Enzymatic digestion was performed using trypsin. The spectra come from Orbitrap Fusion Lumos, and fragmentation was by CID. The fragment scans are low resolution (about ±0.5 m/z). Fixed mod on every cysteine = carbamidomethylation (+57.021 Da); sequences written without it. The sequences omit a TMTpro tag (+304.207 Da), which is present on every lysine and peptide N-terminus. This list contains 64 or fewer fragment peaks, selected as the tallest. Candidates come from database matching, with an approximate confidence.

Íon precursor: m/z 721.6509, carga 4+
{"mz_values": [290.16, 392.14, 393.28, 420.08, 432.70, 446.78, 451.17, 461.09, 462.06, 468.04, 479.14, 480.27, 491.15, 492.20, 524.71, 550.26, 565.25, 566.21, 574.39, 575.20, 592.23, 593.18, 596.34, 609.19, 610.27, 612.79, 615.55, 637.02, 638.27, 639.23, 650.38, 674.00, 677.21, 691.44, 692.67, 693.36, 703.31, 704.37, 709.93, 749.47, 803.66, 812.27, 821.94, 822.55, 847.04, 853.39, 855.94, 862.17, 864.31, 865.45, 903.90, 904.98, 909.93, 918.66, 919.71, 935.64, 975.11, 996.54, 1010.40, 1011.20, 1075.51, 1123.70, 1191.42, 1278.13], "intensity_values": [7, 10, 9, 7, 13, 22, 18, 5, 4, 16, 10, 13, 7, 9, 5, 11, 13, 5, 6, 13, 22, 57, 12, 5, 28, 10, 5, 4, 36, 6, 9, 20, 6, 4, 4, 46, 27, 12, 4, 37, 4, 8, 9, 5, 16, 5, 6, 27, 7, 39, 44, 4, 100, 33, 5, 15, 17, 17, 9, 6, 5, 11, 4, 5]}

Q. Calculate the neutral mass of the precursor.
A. The m/z less the proton mass (1.00728), all multiplied by 4, is 2882.574 Da.

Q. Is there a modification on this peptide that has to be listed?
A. No reportable modification.

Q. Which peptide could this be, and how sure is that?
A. DAFPEAIIVKPSDIFGREDR
Confidence in the match: very high

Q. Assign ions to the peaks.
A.
* 290.16 = y2
* 575.20 = y4
* 446.78 = y7²⁺
* 1191.42 = y10
* 596.34 = y10²⁺
* 812.27 = y11²⁺
* 862.17 = y12²⁺
* 918.66 = y13²⁺
* 612.79 = y13³⁺
* 975.11 = y14²⁺
* 650.38 = y14³⁺
* 1010.40 = y15²⁺
* 674.00 = y15³⁺
* 1123.70 = y17²⁺
* 749.47 = y17³⁺
* 420.08 = b1
* 491.15 = b2
* 638.27 = b3
* 864.31 = b5
* 432.70 = b5²⁺
* 935.64 = b6
* 847.04 = b10²⁺
* 996.54 = b13²⁺
* 865.45 = b18³⁺
* 903.90 = b19³⁺
* 610.27 = a3
* 639.23 = b3 iso1

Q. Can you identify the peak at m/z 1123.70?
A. The ion observed at m/z 1123.70 is y17²⁺. It represents the last 17 residues (PEAIIVKPSDIFGREDR), charge 2+.

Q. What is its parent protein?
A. NADH dehydrogenase [ubiquinone] 1 alpha subcomplex subunit 9, mitochondrial (NDUFA9, Q16795), residues 193 to 212.